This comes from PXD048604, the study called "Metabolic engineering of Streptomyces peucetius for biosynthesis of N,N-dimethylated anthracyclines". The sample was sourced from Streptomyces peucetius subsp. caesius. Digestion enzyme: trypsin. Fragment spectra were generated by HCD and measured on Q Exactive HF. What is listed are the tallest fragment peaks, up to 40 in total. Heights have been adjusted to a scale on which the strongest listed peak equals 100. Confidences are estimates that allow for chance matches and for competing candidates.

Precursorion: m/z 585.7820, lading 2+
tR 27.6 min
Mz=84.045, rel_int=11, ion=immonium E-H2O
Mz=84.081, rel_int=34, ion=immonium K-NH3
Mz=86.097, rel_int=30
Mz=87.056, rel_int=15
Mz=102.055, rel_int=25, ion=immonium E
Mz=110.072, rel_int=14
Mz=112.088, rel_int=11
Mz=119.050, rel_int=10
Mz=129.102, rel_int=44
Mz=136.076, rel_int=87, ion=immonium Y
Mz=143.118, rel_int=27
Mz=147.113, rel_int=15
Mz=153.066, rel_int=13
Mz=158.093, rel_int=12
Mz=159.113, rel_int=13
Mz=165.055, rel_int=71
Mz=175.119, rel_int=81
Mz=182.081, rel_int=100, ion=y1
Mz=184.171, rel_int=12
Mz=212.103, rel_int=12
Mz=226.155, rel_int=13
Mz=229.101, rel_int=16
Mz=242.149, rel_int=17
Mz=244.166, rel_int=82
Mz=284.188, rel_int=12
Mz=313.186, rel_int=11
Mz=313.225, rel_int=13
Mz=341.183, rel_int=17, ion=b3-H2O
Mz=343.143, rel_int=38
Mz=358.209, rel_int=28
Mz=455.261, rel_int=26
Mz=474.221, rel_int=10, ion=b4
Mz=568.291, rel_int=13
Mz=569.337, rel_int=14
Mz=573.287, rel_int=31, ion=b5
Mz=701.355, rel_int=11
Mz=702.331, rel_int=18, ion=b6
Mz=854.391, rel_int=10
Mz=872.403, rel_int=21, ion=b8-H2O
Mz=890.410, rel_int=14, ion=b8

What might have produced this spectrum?
1) KTEDVETSVY (confidence 0.99)

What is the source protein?
DNA-directed RNA polymerase subunit beta' (rpoC, A0ABY6I9X6), residues 907 to 916.

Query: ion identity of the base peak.
m/z 182.081: y1, the last residue (Y), charge 1+.